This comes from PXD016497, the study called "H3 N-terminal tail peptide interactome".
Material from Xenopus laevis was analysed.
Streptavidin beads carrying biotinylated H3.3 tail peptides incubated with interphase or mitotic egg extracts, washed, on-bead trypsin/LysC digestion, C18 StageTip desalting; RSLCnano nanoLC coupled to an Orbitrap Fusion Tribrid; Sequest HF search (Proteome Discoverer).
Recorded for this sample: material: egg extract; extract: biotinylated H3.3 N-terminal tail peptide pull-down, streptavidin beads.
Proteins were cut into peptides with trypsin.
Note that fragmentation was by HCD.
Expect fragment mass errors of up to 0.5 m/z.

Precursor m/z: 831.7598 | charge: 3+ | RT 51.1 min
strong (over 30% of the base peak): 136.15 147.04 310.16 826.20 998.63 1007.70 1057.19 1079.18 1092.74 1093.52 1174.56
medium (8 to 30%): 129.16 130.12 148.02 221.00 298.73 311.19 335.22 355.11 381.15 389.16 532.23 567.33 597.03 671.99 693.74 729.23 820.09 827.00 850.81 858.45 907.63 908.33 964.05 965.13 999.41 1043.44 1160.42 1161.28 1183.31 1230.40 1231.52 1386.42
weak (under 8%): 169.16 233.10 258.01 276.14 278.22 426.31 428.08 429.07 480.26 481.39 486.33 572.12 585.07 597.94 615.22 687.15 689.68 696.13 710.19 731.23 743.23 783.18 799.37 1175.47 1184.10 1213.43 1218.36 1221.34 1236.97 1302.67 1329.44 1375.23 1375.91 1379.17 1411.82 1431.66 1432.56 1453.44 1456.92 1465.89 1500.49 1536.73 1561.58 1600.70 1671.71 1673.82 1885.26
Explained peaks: [(147.04, "y1"), (310.16, "y2"), (381.15, "y3"), (480.26, "y4"), (567.33, "y5"), (532.23, "y9^2"), (597.03, "y10^2"), (615.22, "b5"), (729.23, "b7"), (858.45, "b8"), (850.81, "b15^2"), (964.05, "b17^2"), (1007.70, "b18^2"), (1057.19, "b19^2"), (1092.74, "b20^2"), (1174.56, "b21^2"), (783.18, "b21^3"), (998.63, "b18-18^2"), (671.99, "b18^3 or b6"), (907.63, "y8 or b16^2"), (1160.42, "y21-18^2 or y21-17^2"), (136.15, "imm(Y)")]
Sequence: RVTEEGGELSNEERNLLSVAYK
Posterior probability: 99%
Modified residues: none; Molecular formula: C105H173N31O39; Mass error: +2.8 ppm; Intensity explained: 50%; Bonds covered: 11 of 21; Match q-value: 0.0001; Order taken from the database: R1-E5, L9-E12, R14-N15